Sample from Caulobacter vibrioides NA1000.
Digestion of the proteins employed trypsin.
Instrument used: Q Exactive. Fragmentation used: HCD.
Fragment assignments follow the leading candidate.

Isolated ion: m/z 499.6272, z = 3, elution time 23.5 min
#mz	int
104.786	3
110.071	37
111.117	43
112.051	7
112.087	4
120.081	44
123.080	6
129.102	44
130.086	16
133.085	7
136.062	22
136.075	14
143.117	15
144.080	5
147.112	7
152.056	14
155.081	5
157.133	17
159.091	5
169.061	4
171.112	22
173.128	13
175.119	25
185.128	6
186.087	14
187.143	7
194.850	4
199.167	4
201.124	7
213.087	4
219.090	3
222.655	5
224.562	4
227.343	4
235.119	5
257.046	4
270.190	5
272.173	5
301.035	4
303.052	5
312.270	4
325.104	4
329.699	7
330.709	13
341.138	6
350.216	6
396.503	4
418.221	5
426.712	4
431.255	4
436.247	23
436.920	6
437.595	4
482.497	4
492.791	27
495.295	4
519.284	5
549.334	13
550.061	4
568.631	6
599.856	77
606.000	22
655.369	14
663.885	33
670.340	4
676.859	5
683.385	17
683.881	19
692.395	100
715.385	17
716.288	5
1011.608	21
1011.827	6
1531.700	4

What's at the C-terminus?
Arginine [R].

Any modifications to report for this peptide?
No modifications to list.

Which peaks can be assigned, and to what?
175.119 (y1 +R), 418.221 (y3 +GW), 715.385 (y6 +PSI), 436.247 (y7++ +R), 492.791 (y8++ +I), 549.334 (y9++ +I), 599.856 (y10++ +T), 663.885 (y11++ +Q), 692.395 (y12++ +G), 171.112 (b2 +LG), 655.369 (y11-NH3++), 683.385 (y12-H2O++), 683.881 (y12-NH3++), 495.295 (b5-H2O), 143.117 (a2), 173.128 (internal-SI-CO), 186.087 (internal-GQ), 201.124 (internal-SI), 270.190 (internal-IR), 112.087 (immonium R-NH3), 159.091 (immonium W)

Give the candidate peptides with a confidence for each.
LGQTIIRPSIGWR (prob. 99%)

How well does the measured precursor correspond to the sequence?
Error in ppm: -1.7 (calculated m/z 499.6281).

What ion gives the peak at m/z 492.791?
m/z 492.791 is due to y8++, that is, the last 8 residues (IRPSIGWR), charge 2+.

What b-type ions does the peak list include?
b2.